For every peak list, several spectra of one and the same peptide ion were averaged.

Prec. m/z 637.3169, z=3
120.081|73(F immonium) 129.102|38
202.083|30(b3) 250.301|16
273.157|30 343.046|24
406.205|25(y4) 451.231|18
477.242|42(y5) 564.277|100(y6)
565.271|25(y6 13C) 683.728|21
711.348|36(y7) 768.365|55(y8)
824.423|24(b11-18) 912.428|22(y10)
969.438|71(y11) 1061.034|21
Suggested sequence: SGGVGLGGGLSVGGSGFSASSGR
Chance of being right: 90%
Mods: none; Chemical formula: C78H128N26O30; Calculated monoisotopic mass: 1908.9290 Da; Matched intensity: 75%; Bonds covered: 8 of 22; From protein: Keratin, type II cytoskeletal 5 (KRT5, P13647); Residues: 537-559; Order not fixed by the main ion series: S1-G3, V4-V12, G14-S15, S20-R23

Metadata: The sample is from Homo sapiens. Spectra were acquired by HCD fragmentation.